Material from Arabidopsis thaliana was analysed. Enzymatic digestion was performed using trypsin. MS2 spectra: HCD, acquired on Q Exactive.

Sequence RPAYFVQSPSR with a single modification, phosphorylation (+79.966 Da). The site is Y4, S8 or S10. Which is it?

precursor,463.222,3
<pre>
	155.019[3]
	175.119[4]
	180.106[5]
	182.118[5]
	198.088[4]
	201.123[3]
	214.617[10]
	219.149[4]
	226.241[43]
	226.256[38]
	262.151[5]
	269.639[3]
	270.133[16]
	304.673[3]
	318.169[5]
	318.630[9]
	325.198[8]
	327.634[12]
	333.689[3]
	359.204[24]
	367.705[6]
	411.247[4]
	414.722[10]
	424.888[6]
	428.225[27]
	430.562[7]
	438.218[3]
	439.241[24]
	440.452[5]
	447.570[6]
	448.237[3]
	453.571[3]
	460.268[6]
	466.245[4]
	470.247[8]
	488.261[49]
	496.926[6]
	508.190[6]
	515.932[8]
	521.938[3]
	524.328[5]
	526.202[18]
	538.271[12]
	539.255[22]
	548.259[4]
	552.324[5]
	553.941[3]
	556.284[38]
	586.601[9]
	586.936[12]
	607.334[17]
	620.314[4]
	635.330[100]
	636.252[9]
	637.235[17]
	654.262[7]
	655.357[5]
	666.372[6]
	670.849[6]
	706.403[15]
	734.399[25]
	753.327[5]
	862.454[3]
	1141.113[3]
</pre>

The position is S8, as in RPAYFVQS[Phospho]PSR. Ion evidence (y3²⁺ at 180.106, y2 at 262.151 and y3 at 359.204) fits S8, not S10. Placement on S8 fits b4 at 488.261, b5 at 635.330 and b6 at 734.399; placement on Y4 does not.

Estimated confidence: confident, 99%
Fragment annotation: y1 +R at 175.119, y2 +S at 262.151, y3 +P at 359.204, y3²⁺ at 180.106, y4 +S[Phospho] at 526.202, y5 +Q at 654.262, y5²⁺ at 327.634, y6 +V at 753.327, b3 +RPA at 325.198, b4 +Y at 488.261, b5 +F at 635.330, b5²⁺ at 318.169, b6 +V at 734.399, b6²⁺ at 367.705, b7 +Q at 862.454, y4-H3PO4 at 428.225, y4-H2O at 508.190, y4-H3PO4²⁺ at 214.617, y5-H3PO4 at 556.284, y5-H2O at 636.252, y5-NH3 at 637.235, y5-H2O²⁺ at 318.630, y6-H3PO4 at 655.357, b4-H2O at 470.247, b8-H3PO4²⁺ at 466.245, a4 at 460.268, a5 at 607.334, a6 at 706.403, prec-H3PO4³⁺ at 430.562